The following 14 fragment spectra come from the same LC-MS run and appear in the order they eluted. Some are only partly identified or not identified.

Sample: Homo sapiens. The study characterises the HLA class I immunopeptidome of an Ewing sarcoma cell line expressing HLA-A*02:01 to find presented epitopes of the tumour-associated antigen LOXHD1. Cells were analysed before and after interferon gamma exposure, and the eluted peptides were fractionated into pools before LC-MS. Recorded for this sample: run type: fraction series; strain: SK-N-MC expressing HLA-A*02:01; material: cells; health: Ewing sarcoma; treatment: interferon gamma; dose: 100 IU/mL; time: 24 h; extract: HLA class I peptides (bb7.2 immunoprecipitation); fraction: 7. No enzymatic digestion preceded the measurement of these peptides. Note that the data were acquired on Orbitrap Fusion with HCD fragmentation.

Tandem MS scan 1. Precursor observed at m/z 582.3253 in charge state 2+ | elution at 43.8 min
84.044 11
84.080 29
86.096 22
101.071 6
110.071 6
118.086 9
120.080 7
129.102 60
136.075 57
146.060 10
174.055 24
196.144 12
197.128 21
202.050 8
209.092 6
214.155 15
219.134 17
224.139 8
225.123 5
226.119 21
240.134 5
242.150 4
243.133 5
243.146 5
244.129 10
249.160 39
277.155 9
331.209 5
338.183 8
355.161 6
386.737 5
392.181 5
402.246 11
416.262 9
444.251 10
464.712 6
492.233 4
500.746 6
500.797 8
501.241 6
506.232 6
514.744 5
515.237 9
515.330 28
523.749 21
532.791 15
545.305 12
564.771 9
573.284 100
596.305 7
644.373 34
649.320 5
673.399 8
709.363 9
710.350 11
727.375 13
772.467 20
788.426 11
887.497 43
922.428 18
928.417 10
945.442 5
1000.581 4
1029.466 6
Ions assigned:
ion	m/z
y1 +V	118.086
y3 +GR	331.209
y4 +A	402.246
y5 +L	515.330
y6 +E	644.373
y7 +K	772.467
y7++	386.737
y8 +D	887.497
y8++	444.251
y9 +L	1000.581
y9++	500.797
b2 +YL	277.155
b3 +D	392.181
b5 +KE	649.320
a2	249.160
int LAG	242.150
E-H2O immonium	84.044
K-NH3 immonium	84.080
L/I immonium	86.096
Y immonium	136.075
Match: YLDKELAGRV
Reliability: confident, 99%
Other possibilities: n/a
Elemental formula: C52H86N14O16
Theoretical neutral mass: 1162.6346 Da
Taxon: Homo sapiens
Order not shown by the fragments: G8-R9

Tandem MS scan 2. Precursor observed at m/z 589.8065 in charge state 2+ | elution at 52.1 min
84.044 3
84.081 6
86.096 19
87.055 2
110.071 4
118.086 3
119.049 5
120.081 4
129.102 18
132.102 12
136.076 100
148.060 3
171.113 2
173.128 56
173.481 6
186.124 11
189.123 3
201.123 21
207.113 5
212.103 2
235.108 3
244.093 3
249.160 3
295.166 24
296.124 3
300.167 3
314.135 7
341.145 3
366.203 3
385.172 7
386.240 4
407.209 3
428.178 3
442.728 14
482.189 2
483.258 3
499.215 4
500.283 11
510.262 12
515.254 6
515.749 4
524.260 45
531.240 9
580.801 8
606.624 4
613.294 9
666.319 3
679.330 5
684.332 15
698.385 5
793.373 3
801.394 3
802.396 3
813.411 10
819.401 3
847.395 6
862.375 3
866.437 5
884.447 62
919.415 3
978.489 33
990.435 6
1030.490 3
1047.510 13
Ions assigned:
ion	m/z
y1 +L	132.102
y2 +Y	295.166
y3 +A	366.203
y6 +PTD	679.330
y7 +N	793.373
y9 +GK	978.489
b2 +SL	201.123
b4 +GK	386.240
b5 +N	500.283
b7 +PT	698.385
b8 +D	813.411
b8++	407.209
b9 +A	884.447
b9++	442.728
b10 +Y	1047.510
b10++	524.260
b5-NH3	483.258
b9-H2O	866.437
b10-NH3	1030.490
b10-H2O++	515.254
b10-NH3++	515.749
a2	173.128
precursor-H2O++	580.801
int LG	171.113
int GK	186.124
int AY-CO	207.113
int NP	212.103
int AY	235.108
int PTD-H2O	296.124
int GKN	300.167
int PTD	314.135
int PTDA	385.172
int NPTD	428.178
K-NH3 immonium	84.081
L/I immonium	86.096
N immonium	87.055
Y immonium	136.076
Match: SLGKNPTDAYL
Reliability: confident, 99%
Other possibilities: n/a
Elemental formula: C52H83N13O18
Theoretical neutral mass: 1177.5979 Da
Taxon: Homo sapiens
Order not shown by the fragments: S1-L2, G3-K4, P6-T7

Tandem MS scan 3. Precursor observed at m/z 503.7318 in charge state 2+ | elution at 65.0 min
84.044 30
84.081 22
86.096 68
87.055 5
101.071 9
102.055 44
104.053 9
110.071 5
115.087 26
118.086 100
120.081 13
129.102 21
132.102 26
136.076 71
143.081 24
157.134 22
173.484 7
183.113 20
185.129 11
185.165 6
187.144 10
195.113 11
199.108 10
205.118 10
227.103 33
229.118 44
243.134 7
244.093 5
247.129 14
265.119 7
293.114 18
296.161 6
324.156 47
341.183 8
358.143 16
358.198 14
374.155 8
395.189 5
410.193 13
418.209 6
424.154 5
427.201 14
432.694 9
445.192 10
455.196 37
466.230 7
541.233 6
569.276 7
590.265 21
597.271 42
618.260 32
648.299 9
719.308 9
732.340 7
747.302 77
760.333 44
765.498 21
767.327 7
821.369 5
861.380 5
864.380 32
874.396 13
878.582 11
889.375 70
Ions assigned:
ion	m/z
y1 +V	118.086
y2 +E	247.129
y3 +Y	410.193
y4 +M	541.233
y6 +PE	767.327
y7 +P	864.380
b2 +AA	143.081
b5 +PPE	466.230
b6 +M	597.271
b7 +Y	760.333
b8 +E	889.375
y2-H2O	229.118
a2	115.087
a6	569.276
a7	732.340
a8	861.380
int PPE	324.156
int PEM	358.143
int EMY	424.154
int PPEM	455.196
int PPEMY	618.260
int PPEMYE	747.302
E-H2O immonium	84.044
E immonium	102.055
M immonium	104.053
Y immonium	136.076
Match: AAPPEMYEV
Reliability: confident, 99%
Other possibilities: n/a
Elemental formula: C45H67N9O15S
Theoretical neutral mass: 1005.4477 Da
Taxon: Homo sapiens
Order not shown by the fragments: P4-E5
Probably co-isolated: AIYGNEPEI/2 at m/z 503.25, with y1 132.102, b2 185.129, y3 358.198, b6 648.299, y7 821.369, b8 874.396

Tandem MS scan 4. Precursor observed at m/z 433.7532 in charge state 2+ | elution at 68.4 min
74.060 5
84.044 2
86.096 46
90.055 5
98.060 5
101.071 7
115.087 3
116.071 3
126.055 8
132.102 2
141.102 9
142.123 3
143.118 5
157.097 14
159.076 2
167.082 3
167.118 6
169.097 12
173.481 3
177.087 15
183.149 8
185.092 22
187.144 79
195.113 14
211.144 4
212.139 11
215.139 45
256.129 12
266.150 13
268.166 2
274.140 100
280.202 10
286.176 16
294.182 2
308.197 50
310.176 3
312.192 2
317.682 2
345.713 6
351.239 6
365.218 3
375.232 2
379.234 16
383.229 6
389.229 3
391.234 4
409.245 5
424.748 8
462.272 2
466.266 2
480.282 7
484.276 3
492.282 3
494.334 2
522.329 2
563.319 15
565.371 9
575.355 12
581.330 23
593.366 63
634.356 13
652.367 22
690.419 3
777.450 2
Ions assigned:
ion	m/z
y1 +A	90.055
y2 +S	177.087
y3 +P	274.140
y5 +PL	484.276
y6 +P	581.330
y7 +A	652.367
b2 +TL	215.139
b3 +A	286.176
b4 +P	383.229
b5 +P	480.282
b6 +L	593.366
b7 +P	690.419
b8 +S	777.450
y2-H2O	159.076
y3-H2O	256.129
y5-H2O	466.266
y6-H2O	563.319
y7-H2O	634.356
b3-H2O	268.166
b4-H2O	365.218
b5-H2O	462.272
b6-H2O	575.355
a1	74.060
a2	187.144
a6	565.371
precursor-H2O++	424.748
int AP-CO	141.102
int PS-CO	157.097
int PS-H2O	167.082
int PP-CO	167.118
int AP	169.097
int PL-CO	183.149
int PS	185.092
int PP	195.113
int PL	211.144
int APP	266.150
int PPL	308.197
int LAPP	379.234
int PPLPS	492.282
L/I immonium	86.096
Match: TLAPPLPSA
Reliability: confident, 99%
Other possibilities: n/a
Elemental formula: C40H67N9O12
Theoretical neutral mass: 865.4909 Da
Taxon: Homo sapiens
Order not shown by the fragments: T1-L2

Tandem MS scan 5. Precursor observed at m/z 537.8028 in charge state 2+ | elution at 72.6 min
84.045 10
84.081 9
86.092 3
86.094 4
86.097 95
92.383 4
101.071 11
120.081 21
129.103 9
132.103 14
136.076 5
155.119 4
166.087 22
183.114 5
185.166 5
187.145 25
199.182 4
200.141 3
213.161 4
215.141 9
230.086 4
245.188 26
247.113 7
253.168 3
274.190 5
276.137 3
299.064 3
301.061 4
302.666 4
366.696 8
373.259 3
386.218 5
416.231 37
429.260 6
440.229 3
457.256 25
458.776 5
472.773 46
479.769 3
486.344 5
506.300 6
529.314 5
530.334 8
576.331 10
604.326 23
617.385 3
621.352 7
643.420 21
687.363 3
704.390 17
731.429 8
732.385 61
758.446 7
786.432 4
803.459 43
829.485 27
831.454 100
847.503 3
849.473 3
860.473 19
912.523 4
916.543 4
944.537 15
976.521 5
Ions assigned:
ion	m/z
y2 +RV	274.190
y3 +V	373.259
y4 +L	486.344
y5 +M	617.385
y6 +N	731.429
y7 +E	860.473
b2 +TL	215.141
a2	187.145
E-H2O immonium	84.045
L/I immonium	86.097
Match: TLENMLVRV
Reliability: confident, 99%
Other possibilities: n/a
Elemental formula: C46H83N13O14S
Theoretical neutral mass: 1073.5903 Da
Taxon: Homo sapiens
Order not shown by the fragments: T1-L2, R8-V9

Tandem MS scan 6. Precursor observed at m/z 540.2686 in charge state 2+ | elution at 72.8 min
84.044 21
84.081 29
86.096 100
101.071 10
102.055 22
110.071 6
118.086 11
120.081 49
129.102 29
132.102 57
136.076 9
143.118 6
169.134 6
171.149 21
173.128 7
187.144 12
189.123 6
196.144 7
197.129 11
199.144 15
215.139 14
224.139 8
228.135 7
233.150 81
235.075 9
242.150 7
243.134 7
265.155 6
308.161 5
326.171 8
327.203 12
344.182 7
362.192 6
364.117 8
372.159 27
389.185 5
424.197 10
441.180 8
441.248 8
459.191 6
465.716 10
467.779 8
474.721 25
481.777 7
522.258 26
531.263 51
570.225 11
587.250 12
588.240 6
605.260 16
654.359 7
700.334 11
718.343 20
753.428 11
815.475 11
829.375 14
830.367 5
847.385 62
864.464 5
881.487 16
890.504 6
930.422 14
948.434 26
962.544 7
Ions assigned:
ion	m/z
y1 +L	132.102
y2 +T	233.150
y3 +E	362.192
b2 +QL	242.150
b3 +M(ox)	389.185
b5 +SE	605.260
b6 +L	718.343
b7 +E	847.385
b8 +T	948.434
y2-H2O	215.139
y3-H2O	344.182
b2-H2O	224.139
b3-NH3	372.159
b4-NH3	459.191
b5-H2O	587.250
b6-H2O	700.334
b7-H2O	829.375
b7-NH3	830.367
b8-H2O	930.422
a1	101.071
precursor-H2O++	531.263
int M(ox)S	235.075
int EL	243.134
int M(ox)SE	364.117
E-H2O immonium	84.044
L/I immonium	86.096
E immonium	102.055
Match: QLM(ox)SELETL
Reliability: confident, 99%
Other possibilities: n/a
Elemental formula: C45H78N10O18S
Theoretical neutral mass: 1078.5216 Da
Taxon: Homo sapiens
Order not shown by the fragments: Q1-L2, S4-E5

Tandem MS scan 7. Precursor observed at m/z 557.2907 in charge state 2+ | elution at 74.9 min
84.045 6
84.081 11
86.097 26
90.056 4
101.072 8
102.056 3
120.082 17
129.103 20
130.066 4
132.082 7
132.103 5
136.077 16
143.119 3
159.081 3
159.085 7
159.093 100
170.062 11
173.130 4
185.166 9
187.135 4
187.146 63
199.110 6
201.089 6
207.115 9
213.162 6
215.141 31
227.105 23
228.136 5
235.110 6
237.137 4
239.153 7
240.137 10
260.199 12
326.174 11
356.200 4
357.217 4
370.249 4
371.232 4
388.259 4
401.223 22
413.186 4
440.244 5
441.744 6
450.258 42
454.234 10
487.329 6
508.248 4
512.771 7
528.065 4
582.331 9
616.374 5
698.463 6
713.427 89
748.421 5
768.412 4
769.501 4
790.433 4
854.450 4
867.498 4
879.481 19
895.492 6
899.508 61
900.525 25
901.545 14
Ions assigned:
ion	m/z
y1 +A	90.056
y7	879.481
y7++	440.244
b2 +YA	235.110
b6	748.421
b7 +F	895.492
b8++ +E	512.771
y2-H2O	201.089
a2	207.115
a7	867.498
E-H2O immonium	84.045
L/I immonium	86.097
E immonium	102.056
F immonium	120.082
Y immonium	136.077
Match: YAPRIFFEA
Reliability: probable, 85%
Other possibilities: n/a
Elemental formula: C55H76N12O13
Theoretical neutral mass: 1112.5655 Da
Taxon: Homo sapiens
Order not shown by the fragments: Y1-A2, P3-F6
Probably co-isolated: TLWPEVQKL/2 at m/z 557.32, with y1 132.103, b2 215.141, y2 260.199, y3 388.259, b3 401.223, y4 487.329, y5 616.374, y6 713.427, b7 854.450, y7 899.508

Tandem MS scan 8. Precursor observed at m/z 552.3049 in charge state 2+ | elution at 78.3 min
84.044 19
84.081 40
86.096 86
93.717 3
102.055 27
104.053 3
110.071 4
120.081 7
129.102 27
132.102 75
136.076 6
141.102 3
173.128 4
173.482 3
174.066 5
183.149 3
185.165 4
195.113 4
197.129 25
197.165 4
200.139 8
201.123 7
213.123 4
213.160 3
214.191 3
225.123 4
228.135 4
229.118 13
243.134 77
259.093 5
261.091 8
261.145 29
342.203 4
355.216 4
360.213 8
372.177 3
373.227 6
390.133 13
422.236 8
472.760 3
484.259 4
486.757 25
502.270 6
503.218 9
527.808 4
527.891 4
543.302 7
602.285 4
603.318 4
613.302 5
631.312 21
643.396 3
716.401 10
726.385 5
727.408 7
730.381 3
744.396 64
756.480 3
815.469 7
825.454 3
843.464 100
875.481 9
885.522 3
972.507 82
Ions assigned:
ion	m/z
y1 +L	132.102
y2 +E	261.145
y3 +V	360.213
b3 +KLM	373.227
b4 +E	502.270
b5 +E	631.312
b6 +I	744.396
b7 +V	843.464
b7++	422.236
b8 +E	972.507
b8++	486.757
y2-H2O	243.134
y3-H2O	342.203
b3-H2O	355.216
b4-H2O	484.259
b5-H2O	613.302
b6-H2O	726.385
b7-H2O	825.454
a2	214.191
a5	603.318
a6	716.401
a7	815.469
precursor-H2O++	543.302
int IV-CO	185.165
int VE-CO	201.123
int IV	213.160
int VE	229.118
int EE	259.093
int ME	261.091
int EEI	372.177
int MEE	390.133
int LMEE	503.218
E-H2O immonium	84.044
K-NH3 immonium	84.081
L/I immonium	86.096
E immonium	102.055
M immonium	104.053
Match: KLMEEIVEL
Reliability: confident, 99%
Other possibilities: n/a
Elemental formula: C49H86N10O16S
Theoretical neutral mass: 1102.5944 Da
Taxon: Homo sapiens
Order not shown by the fragments: K1-M3

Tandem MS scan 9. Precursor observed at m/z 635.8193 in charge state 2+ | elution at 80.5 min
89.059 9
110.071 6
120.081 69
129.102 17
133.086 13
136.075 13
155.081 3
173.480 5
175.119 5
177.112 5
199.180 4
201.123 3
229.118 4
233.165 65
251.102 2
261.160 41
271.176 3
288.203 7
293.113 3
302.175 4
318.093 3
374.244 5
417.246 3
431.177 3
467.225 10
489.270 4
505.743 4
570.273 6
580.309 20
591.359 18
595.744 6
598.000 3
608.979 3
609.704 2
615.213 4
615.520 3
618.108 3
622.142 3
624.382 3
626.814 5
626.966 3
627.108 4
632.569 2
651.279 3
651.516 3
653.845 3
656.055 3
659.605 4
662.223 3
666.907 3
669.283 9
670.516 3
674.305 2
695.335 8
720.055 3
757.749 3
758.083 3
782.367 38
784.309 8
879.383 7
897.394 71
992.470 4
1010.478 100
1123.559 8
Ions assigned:
ion	m/z
y2 +RI	288.203
y3 +E	417.246
y4 +Y	580.309
y5 +D	695.335
y6 +S	782.367
y7 +D	897.394
y8 +L	1010.478
y8++	505.743
y9 +L	1123.559
b2 +FL	261.160
b3 +L	374.244
b4 +D	489.270
b9++	570.273
y2-NH3	271.176
y7-H2O	879.383
y8-H2O	992.470
a2	233.165
precursor-H2O++	626.814
int LD-CO	201.123
int LD	229.118
int YE	293.113
int DSD	318.093
int LDSD	431.177
F immonium	120.081
Y immonium	136.075
Match: FLLDSDYERI
Reliability: possible, 60%
Other possibilities: FLLDSDYERL [unlikely, 35%]

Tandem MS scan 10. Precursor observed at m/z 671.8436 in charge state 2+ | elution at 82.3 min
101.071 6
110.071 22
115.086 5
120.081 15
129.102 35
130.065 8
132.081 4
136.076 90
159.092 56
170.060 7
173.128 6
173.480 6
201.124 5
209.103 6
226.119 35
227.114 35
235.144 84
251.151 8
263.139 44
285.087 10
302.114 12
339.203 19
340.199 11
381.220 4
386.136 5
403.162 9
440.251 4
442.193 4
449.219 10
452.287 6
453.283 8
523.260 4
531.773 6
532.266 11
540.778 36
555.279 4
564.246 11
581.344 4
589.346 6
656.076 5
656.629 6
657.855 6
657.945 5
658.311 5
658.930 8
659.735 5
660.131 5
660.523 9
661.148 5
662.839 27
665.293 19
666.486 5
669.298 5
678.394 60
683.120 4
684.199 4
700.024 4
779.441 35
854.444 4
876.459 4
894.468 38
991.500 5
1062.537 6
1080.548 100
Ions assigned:
ion	m/z
y2 +HA	227.114
y3 +L	340.199
y4 +I	453.283
y5 +Q	581.344
y6 +P	678.394
y7 +T	779.441
y8 +D	894.468
y9 +W	1080.548
y9++	540.778
b2 +YV	263.139
b3 +W	449.219
b4 +D	564.246
b5 +T	665.293
y2-H2O	209.103
y7-H2O++	381.220
y8-H2O	876.459
y9-H2O	1062.537
y9-H2O++	531.773
y9-NH3++	532.266
a2	235.144
precursor-H2O++	662.839
int PQ	226.119
int LH	251.151
int WD	302.114
int PQI	339.203
int WDT	403.162
int TPQI	440.251
int DTPQ	442.193
int PQIL	452.287
int PQILH	589.346
Q immonium	101.071
H immonium	110.071
Y immonium	136.076
W immonium	159.092
Match: YVWDTPQILHA
Reliability: confident, 99%
Other possibilities: n/a
Elemental formula: C64H91N15O17
Theoretical neutral mass: 1341.6717 Da
Taxon: Homo sapiens
Order not shown by the fragments: Y1-V2, H10-A11

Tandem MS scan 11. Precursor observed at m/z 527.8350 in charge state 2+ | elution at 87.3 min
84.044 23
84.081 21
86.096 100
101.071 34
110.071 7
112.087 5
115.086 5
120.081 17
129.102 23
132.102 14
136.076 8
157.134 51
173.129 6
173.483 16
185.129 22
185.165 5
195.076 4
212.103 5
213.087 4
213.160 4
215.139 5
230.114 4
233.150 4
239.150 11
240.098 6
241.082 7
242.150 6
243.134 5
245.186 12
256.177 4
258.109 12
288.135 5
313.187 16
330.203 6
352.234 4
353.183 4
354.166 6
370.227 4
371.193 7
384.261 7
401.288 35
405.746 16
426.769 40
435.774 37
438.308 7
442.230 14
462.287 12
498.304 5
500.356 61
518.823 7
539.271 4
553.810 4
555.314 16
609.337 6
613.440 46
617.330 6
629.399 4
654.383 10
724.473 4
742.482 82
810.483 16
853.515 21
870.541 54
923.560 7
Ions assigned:
ion	m/z
y1 +L	132.102
y2 +L	245.186
y3 +R	401.288
y4 +V	500.356
y5 +I	613.440
y6 +E	742.482
y7 +Q	870.541
y7++	435.774
b2 +AL	185.129
b3 +Q	313.187
b4 +E	442.230
b5 +I	555.314
b6 +V	654.383
b7 +R	810.483
b7++	405.746
b8 +L	923.560
b8++	462.287
y3-NH3	384.261
y6-H2O	724.473
y7-NH3	853.515
y7-H2O++	426.769
a2	157.134
int IV-CO	185.165
int IV	213.160
int EI-CO	215.139
int QE-CO	230.114
int QE-H2O	240.098
int LQ	242.150
int EI	243.134
int VR	256.177
int QE	258.109
int LQE-H2O	353.183
int LQE	371.193
int EIVR	498.304
E-H2O immonium	84.044
L/I immonium	86.096
Q immonium	101.071
R-NH3 immonium	112.087
Match: ALQEIVRLL
Reliability: confident, 99%
Other possibilities: n/a
Elemental formula: C48H87N13O13
Theoretical neutral mass: 1053.6546 Da
Taxon: Homo sapiens
Order not shown by the fragments: A1-L2

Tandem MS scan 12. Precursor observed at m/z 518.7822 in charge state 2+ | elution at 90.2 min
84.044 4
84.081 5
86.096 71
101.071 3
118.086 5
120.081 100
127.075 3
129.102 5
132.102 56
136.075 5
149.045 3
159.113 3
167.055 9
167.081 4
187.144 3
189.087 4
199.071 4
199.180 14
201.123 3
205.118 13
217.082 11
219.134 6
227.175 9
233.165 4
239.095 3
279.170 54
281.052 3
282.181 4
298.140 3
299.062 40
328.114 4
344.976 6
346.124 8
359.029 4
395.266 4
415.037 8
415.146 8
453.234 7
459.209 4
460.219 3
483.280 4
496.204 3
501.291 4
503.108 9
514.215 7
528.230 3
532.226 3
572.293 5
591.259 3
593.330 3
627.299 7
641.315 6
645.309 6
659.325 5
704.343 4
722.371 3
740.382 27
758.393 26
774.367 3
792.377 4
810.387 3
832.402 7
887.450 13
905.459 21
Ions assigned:
ion	m/z
y1 +L	132.102
y2 +F	279.170
y7	810.387
b2 +II	227.175
b5 +SEE	572.293
b6 +S	659.325
b7 +V	758.393
b8 +F	905.459
y7-H2O	792.377
b6-H2O	641.315
b7-H2O	740.382
b8-H2O	887.450
a2	199.180
int SE-CO	189.087
int SE-H2O	199.071
int IS	201.123
int SE	217.082
int SEE-H2O	328.114
int SEE	346.124
int ISEE	459.209
E-H2O immonium	84.044
L/I immonium	86.096
F immonium	120.081
Match: IISEESVFL
Reliability: confident, 99%
Other possibilities: n/a
Elemental formula: C48H77N9O16
Theoretical neutral mass: 1035.5488 Da
Taxon: Homo sapiens
Order not shown by the fragments: S3-E5
Probably co-isolated: QMPSFLQSV/2 at m/z 518.76, with y1 118.086, y2 205.118, b5 591.259, y5 593.330, b6 704.343, b7 832.402

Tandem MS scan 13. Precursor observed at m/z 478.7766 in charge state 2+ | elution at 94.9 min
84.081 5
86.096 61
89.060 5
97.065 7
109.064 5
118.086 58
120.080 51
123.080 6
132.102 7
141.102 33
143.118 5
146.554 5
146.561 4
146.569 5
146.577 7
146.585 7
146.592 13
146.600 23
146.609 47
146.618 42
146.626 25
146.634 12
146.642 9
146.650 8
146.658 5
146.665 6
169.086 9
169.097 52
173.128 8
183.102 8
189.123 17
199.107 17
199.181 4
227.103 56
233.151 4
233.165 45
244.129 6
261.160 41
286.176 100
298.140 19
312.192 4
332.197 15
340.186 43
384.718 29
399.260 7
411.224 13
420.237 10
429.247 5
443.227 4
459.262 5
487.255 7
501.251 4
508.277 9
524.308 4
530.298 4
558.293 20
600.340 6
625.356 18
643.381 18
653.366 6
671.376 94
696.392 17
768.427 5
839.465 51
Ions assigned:
ion	m/z
y1 +V	118.086
y2 +A	189.123
y3 +P	286.176
y4 +L	399.260
y6 +PE	625.356
y7 +A	696.392
b2 +FL	261.160
b3 +A	332.197
b4 +P	429.247
b5 +E	558.293
b6 +L	671.376
b7 +P	768.427
b8 +A	839.465
b6-H2O	653.366
a2	233.165
a5	530.298
a6	643.381
int AP-CO	141.102
int AP	169.097
int PE-CO	199.107
int PE	227.103
int APE	298.140
int PEL	340.186
int LAPE	411.224
int PELPA	508.277
L/I immonium	86.096
F immonium	120.080
Match: FLAPELPAV
Reliability: confident, 99%
Other possibilities: n/a
Elemental formula: C47H73N9O12
Theoretical neutral mass: 955.5379 Da
Taxon: Homo sapiens
Order not shown by the fragments: F1-L2

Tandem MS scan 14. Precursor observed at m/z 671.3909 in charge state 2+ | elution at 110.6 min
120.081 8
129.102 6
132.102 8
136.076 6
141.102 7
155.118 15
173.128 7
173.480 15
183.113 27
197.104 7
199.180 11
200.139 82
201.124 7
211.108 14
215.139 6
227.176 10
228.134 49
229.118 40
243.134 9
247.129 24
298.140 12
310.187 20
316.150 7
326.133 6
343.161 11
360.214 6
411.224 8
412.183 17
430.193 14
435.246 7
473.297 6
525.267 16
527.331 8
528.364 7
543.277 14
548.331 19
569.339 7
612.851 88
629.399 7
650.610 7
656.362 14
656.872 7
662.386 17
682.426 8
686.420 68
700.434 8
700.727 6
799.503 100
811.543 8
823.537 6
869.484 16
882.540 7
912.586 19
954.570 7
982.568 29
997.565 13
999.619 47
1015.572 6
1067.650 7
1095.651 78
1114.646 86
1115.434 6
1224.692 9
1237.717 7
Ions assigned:
ion	m/z
y2 +EV	247.129
y3 +L	360.214
y4 +L	473.297
y5 +R	629.399
y6 +G	686.420
y7 +I	799.503
y8 +I	912.586
y9 +S	999.619
y10 +D	1114.646
b2 +NL	228.134
b3 +D	343.161
b4 +S	430.193
b5 +I	543.277
b6 +I	656.362
b8 +GR	869.484
b8++	435.246
b9 +L	982.568
b10 +L	1095.651
b10++	548.331
b11 +E	1224.692
b11++	612.851
y2-H2O	229.118
b2-NH3	211.108
b3-NH3	326.133
b4-H2O	412.183
b5-H2O	525.267
a2	200.139
a9	954.570
a10	1067.650
precursor-H2O++	662.386
int SI-CO	173.128
int SI-H2O	183.113
int II-CO	199.180
int SI	201.124
int LE-CO	215.139
int II	227.176
int LE	243.134
int LDS-H2O	298.140
int LDS	316.150
Match: NLDSIIGRLLEV
Reliability: confident, 99%
Other possibilities: n/a
Elemental formula: C59H104N16O19
Theoretical neutral mass: 1340.7664 Da
Taxon: Homo sapiens
Order not shown by the fragments: N1-L2